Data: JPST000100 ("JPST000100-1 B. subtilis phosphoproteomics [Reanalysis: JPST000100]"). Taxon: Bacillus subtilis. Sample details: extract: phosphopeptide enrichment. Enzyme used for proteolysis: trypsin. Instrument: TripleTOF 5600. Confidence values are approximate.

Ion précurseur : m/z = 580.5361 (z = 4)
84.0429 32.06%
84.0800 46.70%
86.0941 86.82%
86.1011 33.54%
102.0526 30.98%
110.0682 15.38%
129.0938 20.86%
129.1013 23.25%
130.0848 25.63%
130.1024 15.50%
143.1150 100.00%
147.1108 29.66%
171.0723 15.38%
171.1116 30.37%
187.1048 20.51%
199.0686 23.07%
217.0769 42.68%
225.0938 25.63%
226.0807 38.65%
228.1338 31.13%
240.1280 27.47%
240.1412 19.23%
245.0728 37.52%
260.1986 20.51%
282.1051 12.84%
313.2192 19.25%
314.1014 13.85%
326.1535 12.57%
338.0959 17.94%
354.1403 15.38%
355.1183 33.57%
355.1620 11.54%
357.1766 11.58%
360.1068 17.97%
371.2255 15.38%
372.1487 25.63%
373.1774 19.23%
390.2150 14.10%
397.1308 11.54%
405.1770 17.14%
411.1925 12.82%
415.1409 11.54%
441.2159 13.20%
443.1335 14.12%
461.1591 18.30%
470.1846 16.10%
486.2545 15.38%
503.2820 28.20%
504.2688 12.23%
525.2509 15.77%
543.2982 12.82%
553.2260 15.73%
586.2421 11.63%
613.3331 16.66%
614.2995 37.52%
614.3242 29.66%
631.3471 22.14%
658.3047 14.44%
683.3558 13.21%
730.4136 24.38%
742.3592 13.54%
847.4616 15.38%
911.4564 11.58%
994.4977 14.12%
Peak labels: 84.0429 (imm(E-H2O)); 84.0800 (imm(K-NH3)); 86.0941 (imm(L/I)); 129.1013 (y1-H2O); 130.0848 (y1-NH3); 147.1108 (y1); 171.1116 (b2); 228.1338 (b3); 260.1986 (y2); 354.1403 (internal-QNE-H2O); 357.1766 (internal-NEL); 371.2255 (y3-H2O); 372.1487 (internal-QNE); 486.2545 (y4-NH3); 503.2820 (y4); 613.3331 (y5-H2O); 614.3242 (y5-NH3); 631.3471 (y5); 730.4136 (y6); 911.4564 (b9-H2O)
Possible peptides:
  GLGIEKDDTTVTDEDVQNELK (high)
Mods: none
Elemental formula: C96H159N25O41
Monoisotopic mass: 2318.1125 Da
Explained intensity: 37%
Backbone bonds with an ion: 7 of 20
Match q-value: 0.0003
Species: Bacillus subtilis
Precursor neutral mass: 2318.115 Da
Order not shown by the fragments: G1-L2, I4-D15, N18-E19